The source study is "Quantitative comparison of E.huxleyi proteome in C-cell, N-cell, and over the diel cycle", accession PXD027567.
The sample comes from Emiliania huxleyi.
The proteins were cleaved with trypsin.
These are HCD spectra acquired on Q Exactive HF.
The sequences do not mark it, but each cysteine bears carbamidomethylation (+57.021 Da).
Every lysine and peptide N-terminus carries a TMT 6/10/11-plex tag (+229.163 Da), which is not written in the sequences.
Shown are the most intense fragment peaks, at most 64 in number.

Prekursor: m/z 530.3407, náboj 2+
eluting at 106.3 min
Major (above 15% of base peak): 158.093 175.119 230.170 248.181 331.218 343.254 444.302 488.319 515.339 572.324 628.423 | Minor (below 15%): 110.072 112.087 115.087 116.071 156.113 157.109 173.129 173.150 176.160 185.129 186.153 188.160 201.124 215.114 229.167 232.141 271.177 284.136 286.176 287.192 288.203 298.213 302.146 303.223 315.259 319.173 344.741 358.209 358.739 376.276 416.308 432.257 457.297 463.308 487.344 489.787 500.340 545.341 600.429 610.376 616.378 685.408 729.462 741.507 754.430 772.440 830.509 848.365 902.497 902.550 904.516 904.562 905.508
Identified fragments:
112.09 imm R-NH3
157.11 y1-H2O
158.09 y1-NH3
175.12 y1
215.11 y2-NH3
230.17 whole tag
232.14 y2
298.21 int. LAL
302.15 y3-NH3
303.22 a1
319.17 y3
331.22 b1
416.31 a2
432.26 y4
444.30 b2
487.34 a3
515.34 b3
545.34 y5
600.43 a4
616.38 y6
628.42 b4
729.46 y7
741.51 b5
Plausible peptides:
* TLALISGR (confidence 0.99)
Chemical formula: C44[13C]4H87N12[15N]O13
Calculated mass: 1058.6651 Da
Precursor mass error: +1.7 ppm
Cleavages seen: 7 of 7
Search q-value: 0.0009
Measured neutral mass: 1058.667 Da